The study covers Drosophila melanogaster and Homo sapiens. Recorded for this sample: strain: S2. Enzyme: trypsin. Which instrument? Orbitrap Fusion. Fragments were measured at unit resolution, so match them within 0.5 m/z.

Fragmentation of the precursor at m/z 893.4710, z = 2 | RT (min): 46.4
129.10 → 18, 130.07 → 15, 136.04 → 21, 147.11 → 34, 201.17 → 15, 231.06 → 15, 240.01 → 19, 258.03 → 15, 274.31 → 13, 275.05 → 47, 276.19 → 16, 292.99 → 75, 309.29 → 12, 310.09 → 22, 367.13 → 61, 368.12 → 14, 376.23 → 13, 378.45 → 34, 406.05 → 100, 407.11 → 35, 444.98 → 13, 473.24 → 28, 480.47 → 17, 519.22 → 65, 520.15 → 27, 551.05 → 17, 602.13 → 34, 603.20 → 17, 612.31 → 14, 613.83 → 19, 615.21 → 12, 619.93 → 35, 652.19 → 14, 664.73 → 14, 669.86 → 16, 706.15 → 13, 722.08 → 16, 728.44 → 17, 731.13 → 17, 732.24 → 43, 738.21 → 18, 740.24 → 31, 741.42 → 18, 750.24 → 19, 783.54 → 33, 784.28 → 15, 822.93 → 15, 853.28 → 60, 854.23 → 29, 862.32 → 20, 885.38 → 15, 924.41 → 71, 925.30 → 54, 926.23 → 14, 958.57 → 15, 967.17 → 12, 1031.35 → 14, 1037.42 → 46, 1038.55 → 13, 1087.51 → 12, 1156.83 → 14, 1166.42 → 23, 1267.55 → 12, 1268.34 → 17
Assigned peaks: 136.04 -> Imm-Y, 147.11 -> y1, 275.05 -> b2-H2O, 292.99 -> b2, 310.09 -> y2, 367.13 -> y3, 368.12 -> y3 M+1, 406.05 -> b3, 407.11 -> b3 M+1, 519.22 -> b4 or y9++, 602.13 -> b5-H2O, 603.20 -> b5-H2O M+1, 740.24 -> y6, 741.42 -> y6 M+1, 853.28 -> y7, 854.23 -> y7 M+1, 862.32 -> b7, 924.41 -> y8, 925.30 -> y8 M+1, 1037.42 -> y9, 1038.55 -> y9 M+1, 1166.42 -> y10, 1267.55 -> y11
Call: [+42.0106]-SYLLTEIALEMLGYK - 99%
Elemental formula: C83H132N16O25S
Calculated monoisotopic mass: 1784.9270 Da
Error: +0.2 ppm
Bond coverage: 11 of 14
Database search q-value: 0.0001
Source protein: Uncharacterized protein, isoform C (Dmel\CG34179, X2J753)
Species: Drosophila melanogaster
Residues whose order the peaks leave open: S1-Y2, E10-L12